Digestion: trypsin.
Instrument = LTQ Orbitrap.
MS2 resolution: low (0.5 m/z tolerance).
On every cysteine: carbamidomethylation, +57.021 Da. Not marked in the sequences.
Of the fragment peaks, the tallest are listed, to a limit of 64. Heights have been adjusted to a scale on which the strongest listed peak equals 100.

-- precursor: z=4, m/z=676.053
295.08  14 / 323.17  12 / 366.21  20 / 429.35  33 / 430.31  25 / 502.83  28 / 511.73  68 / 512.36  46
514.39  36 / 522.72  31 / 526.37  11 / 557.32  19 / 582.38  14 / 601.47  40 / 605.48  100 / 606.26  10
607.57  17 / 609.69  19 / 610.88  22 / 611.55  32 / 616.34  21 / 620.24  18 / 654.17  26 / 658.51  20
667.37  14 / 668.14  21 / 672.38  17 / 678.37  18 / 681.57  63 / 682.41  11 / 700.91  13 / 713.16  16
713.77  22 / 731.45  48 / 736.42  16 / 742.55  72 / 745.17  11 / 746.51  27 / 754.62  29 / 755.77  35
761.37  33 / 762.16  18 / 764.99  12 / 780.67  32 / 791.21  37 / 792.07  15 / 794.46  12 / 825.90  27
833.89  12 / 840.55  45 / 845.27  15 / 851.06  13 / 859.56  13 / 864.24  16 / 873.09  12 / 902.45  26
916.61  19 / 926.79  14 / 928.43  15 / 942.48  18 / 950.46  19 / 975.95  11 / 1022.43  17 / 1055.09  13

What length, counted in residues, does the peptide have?
28 residues in total.

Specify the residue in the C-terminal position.
Lysine [K].

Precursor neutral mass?
Take the m/z, subtract 1.00728, multiply what remains by 4, and you get 2700.183 Da.

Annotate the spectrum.
b4 = 323.17, y4 = 429.35, b12^2 = 511.73, y5 = 557.32, b20-H3PO4^3 = 601.47, b15^2 = 681.57, y7 = 731.45, y22^3 = 755.77, b17-H3PO4^2 = 780.67, y16^2 = 840.55, y9 = 859.56, b19-H3PO4^2 = 873.09, y10 = 916.61, b20^2 = 950.46, y18^2 = 975.95, b12 = 1022.43

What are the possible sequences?
1. AGGHGGGGAERDPELES[Phospho]QGGASSKPQGK (0.99)

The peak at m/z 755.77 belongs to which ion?
m/z 755.77 corresponds to y22^3, i.e. the last 22 residues (GGAERDPELESQGGASSKPQGK), charge 3+.

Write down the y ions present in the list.
y4, y5, y7, y9, y10, y16, y18 and y22.

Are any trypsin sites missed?
1 found, after R11.

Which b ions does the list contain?
b4, b12, b15 and b20.